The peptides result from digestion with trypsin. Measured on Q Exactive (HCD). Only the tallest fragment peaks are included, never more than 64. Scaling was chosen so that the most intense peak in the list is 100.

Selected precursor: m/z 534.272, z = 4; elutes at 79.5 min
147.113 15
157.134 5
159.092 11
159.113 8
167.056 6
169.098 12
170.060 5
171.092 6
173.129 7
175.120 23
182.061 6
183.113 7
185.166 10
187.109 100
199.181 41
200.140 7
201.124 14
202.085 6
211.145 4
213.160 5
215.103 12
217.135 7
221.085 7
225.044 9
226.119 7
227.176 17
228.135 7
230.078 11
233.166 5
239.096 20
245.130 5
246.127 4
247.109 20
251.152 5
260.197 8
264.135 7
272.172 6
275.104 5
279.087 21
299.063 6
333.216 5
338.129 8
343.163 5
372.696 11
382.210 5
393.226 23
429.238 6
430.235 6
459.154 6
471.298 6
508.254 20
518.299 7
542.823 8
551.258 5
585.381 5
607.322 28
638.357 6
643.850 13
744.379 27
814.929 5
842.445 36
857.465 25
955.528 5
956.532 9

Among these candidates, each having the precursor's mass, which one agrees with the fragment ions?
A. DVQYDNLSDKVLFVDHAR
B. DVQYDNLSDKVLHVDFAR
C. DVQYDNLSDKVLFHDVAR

Which one? B, DVQYDNLSDKVLHVDFAR. How many b and y ions match? 11 for A, 14 for B and 11 for C.

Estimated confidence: 99%
Fragment matches:
173.129	int(LS-28)
175.120	y(1)
183.113	int(LS-18)
185.166	int(VL-28)
187.109	a(2)
200.140	int(VQ-28)
201.124	int(LS)
213.160	int(VL)
215.103	b(2)
228.135	int(VQ)
230.078	int(DN)
251.152	int(LH)
343.163	b(3)
372.696	y(6)^2
393.226	y(3)
429.238	y(7)^2
508.254	y(4)
542.823	y(9)^2
607.322	y(5)
643.850	y(11)^2
744.379	y(6)
814.929	y(14)^2
857.465	y(7)
956.532	y(8)